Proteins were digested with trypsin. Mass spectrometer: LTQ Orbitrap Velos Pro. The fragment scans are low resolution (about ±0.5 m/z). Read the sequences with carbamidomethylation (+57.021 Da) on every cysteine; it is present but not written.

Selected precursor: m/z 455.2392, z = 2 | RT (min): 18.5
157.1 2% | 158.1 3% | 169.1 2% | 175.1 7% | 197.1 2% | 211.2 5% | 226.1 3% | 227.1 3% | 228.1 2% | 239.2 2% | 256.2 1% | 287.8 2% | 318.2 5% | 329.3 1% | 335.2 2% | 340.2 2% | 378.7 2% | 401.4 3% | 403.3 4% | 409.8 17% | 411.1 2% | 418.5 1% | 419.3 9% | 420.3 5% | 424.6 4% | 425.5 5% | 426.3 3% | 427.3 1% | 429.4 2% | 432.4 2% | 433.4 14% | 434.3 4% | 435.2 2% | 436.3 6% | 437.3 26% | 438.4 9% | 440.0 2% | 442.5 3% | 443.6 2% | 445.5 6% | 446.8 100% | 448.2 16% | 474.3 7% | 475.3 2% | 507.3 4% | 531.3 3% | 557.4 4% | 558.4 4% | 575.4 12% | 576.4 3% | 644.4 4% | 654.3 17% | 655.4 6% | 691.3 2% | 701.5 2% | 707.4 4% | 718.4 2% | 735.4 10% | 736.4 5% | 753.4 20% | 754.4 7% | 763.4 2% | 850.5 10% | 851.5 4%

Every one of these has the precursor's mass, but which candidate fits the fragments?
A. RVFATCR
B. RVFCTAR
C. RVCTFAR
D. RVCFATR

A, i.e. RVFATCR. b and y ions with a match: 12 for A, 7 for B, 5 for C and 5 for D.

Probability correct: 99%
Annotation:
  157.1 y1-H2O
  158.1 y1-NH3
  175.1 y1
  239.2 b2-NH3
  318.2 y2-NH3
  335.2 y2
  403.3 b3
  419.3 y3-NH3
  436.3 y3
  474.3 b4
  475.3 b4 isotope
  507.3 y4
  557.4 b5-H2O
  575.4 b5
  576.4 b5 isotope
  654.3 y5
  655.4 y5 isotope
  707.4 a6
  718.4 b6-NH3
  735.4 b6
  753.4 y6
  754.4 y6 isotope